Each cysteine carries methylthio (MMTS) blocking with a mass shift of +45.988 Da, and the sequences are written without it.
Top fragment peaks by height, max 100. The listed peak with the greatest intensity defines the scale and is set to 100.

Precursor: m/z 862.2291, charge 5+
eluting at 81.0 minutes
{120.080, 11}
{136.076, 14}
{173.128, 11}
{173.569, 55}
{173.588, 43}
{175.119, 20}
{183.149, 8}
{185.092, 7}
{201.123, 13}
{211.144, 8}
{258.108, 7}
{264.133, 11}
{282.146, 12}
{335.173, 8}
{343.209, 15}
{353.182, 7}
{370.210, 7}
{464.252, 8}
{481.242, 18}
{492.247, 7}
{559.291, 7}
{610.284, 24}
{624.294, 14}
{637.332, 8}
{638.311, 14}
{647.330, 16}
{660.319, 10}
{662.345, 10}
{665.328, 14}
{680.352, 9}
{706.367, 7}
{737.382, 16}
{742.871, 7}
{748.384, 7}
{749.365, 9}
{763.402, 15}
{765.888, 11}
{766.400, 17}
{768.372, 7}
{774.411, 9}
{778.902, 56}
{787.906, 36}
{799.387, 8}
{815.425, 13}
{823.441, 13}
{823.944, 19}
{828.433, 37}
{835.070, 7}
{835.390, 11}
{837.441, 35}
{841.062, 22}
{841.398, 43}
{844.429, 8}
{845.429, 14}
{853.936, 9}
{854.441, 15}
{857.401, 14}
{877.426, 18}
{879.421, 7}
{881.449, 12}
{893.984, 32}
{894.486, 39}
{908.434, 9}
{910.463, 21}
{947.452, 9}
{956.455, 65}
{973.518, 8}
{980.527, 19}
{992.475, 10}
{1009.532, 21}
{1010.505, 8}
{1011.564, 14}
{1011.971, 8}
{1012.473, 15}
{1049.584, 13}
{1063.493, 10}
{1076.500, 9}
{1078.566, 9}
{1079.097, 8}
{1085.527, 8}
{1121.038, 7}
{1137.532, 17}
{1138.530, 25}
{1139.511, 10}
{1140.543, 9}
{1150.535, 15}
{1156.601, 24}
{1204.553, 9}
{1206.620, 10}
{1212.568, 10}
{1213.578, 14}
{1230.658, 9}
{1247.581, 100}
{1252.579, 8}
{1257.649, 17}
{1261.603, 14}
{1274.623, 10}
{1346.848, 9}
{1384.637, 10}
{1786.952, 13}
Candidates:
* MSAVEHLLVHLENTVLPPSAQEPTVETHPSADTEEETLR, probability 98%
PTMs: none; Formula: C185H296N50O66S; Calculated mass: 4306.1063 Da; Matched intensity: 55%; From protein: Melanophilin (Mlph, Q91V27); Protein positions: 347-385; Taxon: Mus musculus; Measured neutral mass: 4306.109 Da; Order not shown by the fragments: M1-L7, P18-E22, P23-T24, V25-T27, A31-D32, T33-E34, E35-L38
Explained peaks: 173.128 -> int(TV-CO), 175.119 -> y1+, 183.149 -> int(LP-CO), 185.092 -> int(PS), 201.123 -> int(TV), 211.144 -> int(LP), 258.108 -> int(QE), 264.133 -> int(PPS-H2O), 282.146 -> int(PPS), 353.182 -> int(PPSA), 481.242 -> int(PPSAQ), 559.291 -> b10++, 610.284 -> int(PPSAQE), 624.294 -> y11++, 647.330 -> y5+, 665.328 -> int(PTVETH), 680.352 -> b12++, 737.382 -> b13++, 768.372 -> b7+, 778.902 -> b14-H2O++, 787.906 -> b14++, 828.433 -> b15-H2O++, 837.441 -> b15++, 841.062 -> y23+++, 841.398 -> y23+++ M+1, 857.401 -> y15++, 877.426 -> y7+, 881.449 -> b8+, 893.984 -> b16++, 894.486 -> b16++ M+1, 947.452 -> y17-H2O++, 956.455 -> y17++, 980.527 -> b9+, 1011.971 -> y18-H2O++, 1012.473 -> y18-NH3++, 1063.493 -> y9+, 1076.500 -> y19-NH3++, 1150.535 -> y10+, 1212.568 -> y22++, 1230.658 -> b11+, 1247.581 -> y11+, 1252.579 -> y23-NH3++, 1384.637 -> y12+, 1786.952 -> b16+

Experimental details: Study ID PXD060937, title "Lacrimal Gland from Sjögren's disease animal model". Organism of origin: Mus musculus. The study compares the lacrimal gland proteome of a mouse model of Sjögren's disease and aqueous-deficient dry eye with wild-type control mice. Lacrimal glands from 38-week-old male NOD-derived NOR/LtJ mice and age- and sex-matched BALB/c controls were analysed by label-free quantitative proteomics. Sample details: material: lacrimal gland; strain: BALB/c; health: healthy control; time: 38 weeks of age; extract: urea lysate, S-Trap tryptic digest. Cleaved with trypsin. The spectra come from Orbitrap Fusion ETD, and fragmentation was by HCD.